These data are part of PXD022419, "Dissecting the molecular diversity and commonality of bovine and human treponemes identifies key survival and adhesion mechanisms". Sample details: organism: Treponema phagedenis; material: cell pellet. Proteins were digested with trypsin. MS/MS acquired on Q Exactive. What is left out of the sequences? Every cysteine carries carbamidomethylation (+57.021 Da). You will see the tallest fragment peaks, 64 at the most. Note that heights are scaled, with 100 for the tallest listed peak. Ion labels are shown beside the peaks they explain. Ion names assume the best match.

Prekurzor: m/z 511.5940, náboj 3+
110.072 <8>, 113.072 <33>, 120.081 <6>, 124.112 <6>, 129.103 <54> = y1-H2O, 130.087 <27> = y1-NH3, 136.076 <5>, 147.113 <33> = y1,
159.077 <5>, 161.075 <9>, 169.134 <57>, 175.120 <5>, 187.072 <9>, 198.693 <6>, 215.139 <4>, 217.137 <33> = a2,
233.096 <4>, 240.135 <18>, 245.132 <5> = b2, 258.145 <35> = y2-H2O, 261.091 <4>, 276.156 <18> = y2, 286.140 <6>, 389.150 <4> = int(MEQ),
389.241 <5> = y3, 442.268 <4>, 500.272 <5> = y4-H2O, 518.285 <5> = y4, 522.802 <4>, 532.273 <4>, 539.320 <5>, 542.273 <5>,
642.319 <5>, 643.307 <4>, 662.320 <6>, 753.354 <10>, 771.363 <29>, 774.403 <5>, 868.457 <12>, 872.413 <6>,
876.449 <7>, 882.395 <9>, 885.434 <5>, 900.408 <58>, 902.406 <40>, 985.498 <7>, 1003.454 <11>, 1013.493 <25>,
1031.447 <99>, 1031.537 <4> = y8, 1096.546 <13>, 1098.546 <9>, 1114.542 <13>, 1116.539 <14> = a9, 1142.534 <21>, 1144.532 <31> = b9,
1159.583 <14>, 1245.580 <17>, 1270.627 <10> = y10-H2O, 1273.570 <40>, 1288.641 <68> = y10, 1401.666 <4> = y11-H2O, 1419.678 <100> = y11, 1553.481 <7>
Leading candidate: IMEQLREDEIEK
Confidence in the match: 99%
Cleavages seen: 7 of 11; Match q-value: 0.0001; Stretches of unproven order: E3-Q4, L5-D8